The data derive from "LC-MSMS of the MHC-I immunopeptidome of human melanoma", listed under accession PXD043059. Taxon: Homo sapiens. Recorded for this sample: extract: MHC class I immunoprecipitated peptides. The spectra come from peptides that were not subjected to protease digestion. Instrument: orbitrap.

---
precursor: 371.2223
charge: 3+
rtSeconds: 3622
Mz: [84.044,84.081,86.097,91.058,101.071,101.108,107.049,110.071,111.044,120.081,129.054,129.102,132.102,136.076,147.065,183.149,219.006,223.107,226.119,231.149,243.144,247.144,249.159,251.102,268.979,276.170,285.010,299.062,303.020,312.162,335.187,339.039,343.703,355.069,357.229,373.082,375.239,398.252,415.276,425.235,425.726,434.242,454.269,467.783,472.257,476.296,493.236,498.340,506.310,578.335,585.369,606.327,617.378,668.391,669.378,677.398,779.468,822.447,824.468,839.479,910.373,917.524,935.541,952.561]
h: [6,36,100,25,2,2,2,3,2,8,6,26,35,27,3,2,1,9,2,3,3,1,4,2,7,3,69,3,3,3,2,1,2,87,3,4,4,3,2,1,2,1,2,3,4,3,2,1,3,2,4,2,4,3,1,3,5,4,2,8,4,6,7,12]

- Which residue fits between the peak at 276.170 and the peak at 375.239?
  Difference 99.069, in line with valine (V) (residue mass 99.068).

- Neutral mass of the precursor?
  Taking the proton mass 1.00728 off the m/z and then multiplying by 3 gives 1110.645 Da.

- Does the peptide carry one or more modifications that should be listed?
  Modifications to report: none.

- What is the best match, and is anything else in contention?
  KFVNKSYLL
Assignment confidence: 99%
Next best: nothing close

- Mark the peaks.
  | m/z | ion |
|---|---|
| 84.081 | immonium K-17 |
| 86.097 | immonium L/I |
| 101.108 | a1 |
| 120.081 | immonium F |
| 132.102 | y1 |
| 136.076 | immonium Y |
| 276.170 | b2 |
| 343.703 | b6-18^2 |
| 357.229 | b3-18 |
| 375.239 | b3 |
| 425.235 | b7-18^2 |
| 425.726 | b7-17^2 |
| 434.242 | b7^2 |
| 472.257 | b4-17 |
| 617.378 | b5 |

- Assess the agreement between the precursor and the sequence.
  The computed m/z is 371.2219; the error is therefore +1.2 ppm.

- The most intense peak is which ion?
  The peak at m/z 86.097 is the ion immonium L/I, which here means the immonium ion of leucine or isoleucine.

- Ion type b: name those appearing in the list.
  b2, b3, b5 and b7.

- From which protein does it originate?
  Protein SHQ1 homolog (SHQ1, Q6PI26), residues 255 to 263.